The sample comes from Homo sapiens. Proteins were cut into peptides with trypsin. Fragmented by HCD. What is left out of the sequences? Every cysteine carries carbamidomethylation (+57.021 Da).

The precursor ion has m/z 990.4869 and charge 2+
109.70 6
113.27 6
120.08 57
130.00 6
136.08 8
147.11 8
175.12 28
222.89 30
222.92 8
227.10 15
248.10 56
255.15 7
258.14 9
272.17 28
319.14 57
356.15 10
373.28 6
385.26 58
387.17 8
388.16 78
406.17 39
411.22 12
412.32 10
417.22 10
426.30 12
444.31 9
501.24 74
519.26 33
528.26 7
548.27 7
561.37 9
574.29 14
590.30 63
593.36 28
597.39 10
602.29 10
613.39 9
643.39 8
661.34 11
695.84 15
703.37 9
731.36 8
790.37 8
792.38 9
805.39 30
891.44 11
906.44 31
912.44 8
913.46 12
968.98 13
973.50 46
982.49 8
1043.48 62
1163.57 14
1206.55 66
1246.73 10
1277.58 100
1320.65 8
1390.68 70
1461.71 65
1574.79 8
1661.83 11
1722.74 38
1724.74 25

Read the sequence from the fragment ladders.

At charge 2+, a precursor m/z of 990.4869 gives a neutral mass of 1978.959 Da.

y series read C-terminus first; origin at water plus a proton (19.018):
y1 175.12: +156.10 = R
y2 272.17: +97.05 = P
y3 385.26: +113.09 = L/I
y? 792.38: +407.12 = a stretch of undetermined residues
y? 906.44: +114.06 = N
y? 1043.48: +137.04 = H
y? 1206.55: +163.07 = Y
y? 1277.58: +71.03 = A
y? 1390.68: +113.10 = L/I
y? 1461.71: +71.03 = A
y? 1574.79: +113.08 = L/I
y? 1661.83: +87.04 = S
Last y -> MH+ (whole peptide): 318.14 = a stretch of undetermined residues

We read the b series from the N-terminus, starting from a proton (1.007):
b? 248.10: +247.09 = a stretch of undetermined residues
b? 319.14: +71.04 = A
b? 406.17: +87.03 = S
b? 519.26: +113.09 = L/I
b? 590.30: +71.04 = A
b? 703.37: +113.07 = L/I

That gives [247.09]ASLALAYHN[407.12]LPR; these steps do not settle the rest. Leu and Ile weigh the same, so both are written L.

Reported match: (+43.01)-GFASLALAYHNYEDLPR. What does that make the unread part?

The gap of 247.09 is (+43.01)-GF, calculated 247.096.
The gap of 407.12 is YED, calculated 407.133.
The peptide's calculated mass is 1978.954 Da.

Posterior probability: 99%
Peak labels: 120.08: imm F, 136.08: imm Y, 175.12: y1, 248.10: b2, 255.15: y2-NH3, 272.17: y2, 319.14: b3, 385.26: y3, 388.16: b4-H2O, 406.17: b4, 501.24: b5-H2O, 519.26: b5, 590.30: b6, 695.84: y11++, 703.37: b7, 731.36: y12++, 792.38: y6, 906.44: y7, 1043.48: y8, 1206.55: y9, 1277.58: y10, 1390.68: y11, 1461.71: y12, 1574.79: y13, 1661.83: y14